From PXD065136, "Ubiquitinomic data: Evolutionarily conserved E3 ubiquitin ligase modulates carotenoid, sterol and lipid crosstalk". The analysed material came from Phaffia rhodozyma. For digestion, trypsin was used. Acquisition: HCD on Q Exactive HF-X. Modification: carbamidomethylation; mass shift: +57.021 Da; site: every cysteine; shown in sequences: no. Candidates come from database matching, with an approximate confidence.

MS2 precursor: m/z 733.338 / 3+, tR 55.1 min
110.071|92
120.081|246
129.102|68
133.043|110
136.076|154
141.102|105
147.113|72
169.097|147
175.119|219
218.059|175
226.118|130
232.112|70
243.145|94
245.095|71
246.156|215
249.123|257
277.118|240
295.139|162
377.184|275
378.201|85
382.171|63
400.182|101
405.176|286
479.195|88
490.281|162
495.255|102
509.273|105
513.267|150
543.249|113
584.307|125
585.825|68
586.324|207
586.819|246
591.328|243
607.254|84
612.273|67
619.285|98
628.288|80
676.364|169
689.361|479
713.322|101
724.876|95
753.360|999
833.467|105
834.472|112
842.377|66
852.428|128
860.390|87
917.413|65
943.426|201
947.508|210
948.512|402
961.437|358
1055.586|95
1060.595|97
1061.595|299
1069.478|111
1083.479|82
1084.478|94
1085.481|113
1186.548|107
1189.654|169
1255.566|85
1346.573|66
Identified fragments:
147.113,y(1) +K
509.273,y(4) +YAQ
753.360,y(6) +PM(ox)
377.184,y(6)^2
852.428,y(7) +V
1069.478,y(9) +GC
619.285,y(11)^2 +PA
612.273,b(6)
713.322,b(7) +T
860.390,b(8) +F
961.437,b(9) +T
1186.548,b(12) +PAG
1346.573,b(13) +C
129.102,y(1)-H2O
689.361,y(6)-CH4SO
842.377,b(8)-H2O
943.426,b(9)-H2O
226.118,internal-PAG
479.195,internal-PM(ox)YA
607.254,internal-PM(ox)YAQ
110.071,imm H
120.081,imm F
133.043,imm C(cam)
136.076,imm Y
Proposed sequence: SSNSVHTFTPAGCVPM(ox)YAQK
Match confidence: very high, 99%
Modified residues: oxidation on M16
Formula: C94H144N26O31S2
Calculated mass: 2196.9932 Da
Intensity explained: 42%
Protein: Cytochrome c oxidase, subunit VIa/COX13 (A0A0F7SHP4)
Termini: one end was not made by the enzyme
Stretches of unproven order: S1-H6, P10-A11, P15-M16, Y17-Q19